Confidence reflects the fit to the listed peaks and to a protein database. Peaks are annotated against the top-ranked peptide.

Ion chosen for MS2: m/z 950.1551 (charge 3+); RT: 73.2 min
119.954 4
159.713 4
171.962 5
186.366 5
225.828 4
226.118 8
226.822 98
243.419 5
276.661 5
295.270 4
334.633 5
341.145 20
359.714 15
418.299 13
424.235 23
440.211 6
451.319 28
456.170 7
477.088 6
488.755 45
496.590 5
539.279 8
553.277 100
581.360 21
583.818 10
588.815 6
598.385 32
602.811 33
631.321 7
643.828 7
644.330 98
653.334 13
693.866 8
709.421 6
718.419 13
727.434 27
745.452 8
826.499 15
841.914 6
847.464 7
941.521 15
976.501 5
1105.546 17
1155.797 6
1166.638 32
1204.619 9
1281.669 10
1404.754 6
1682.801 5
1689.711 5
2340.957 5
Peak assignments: y1 451.319; y2 598.385; y3 727.434; y4 826.499; y5 941.521; y7 1166.638; y7²⁺ 583.818; y8 1281.669; b1 418.299; b2 581.360; b3 718.419; b3²⁺ 359.714; b4 847.464; b4²⁺ 424.235; b5 976.501; b5²⁺ 488.755; b6 1105.546; b6²⁺ 553.277; b7 1204.619; b7²⁺ 602.811; b8²⁺ 653.334; b11 1682.801; b11²⁺ 841.914; y3-H2O 709.421; b8-H2O²⁺ 644.330; b9-H2O²⁺ 693.866; int. PQ 226.118; int. DPQ 341.145; int. PQDV 440.211; int. DPQD 456.170
Best hit: (tmtpro)-LYHEEEVTVYDPQDVEFK(tmtpro) (firm, 99%)
Formula: C118[13C]14H196N24[15N]4O41
Precursor mass error: -1.0 ppm
Matched intensity: 76%
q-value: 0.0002
Precursor neutral mass: 2847.443 Da

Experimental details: Proteins were proteolysed with trypsin. Data were collected on Orbitrap Fusion Lumos.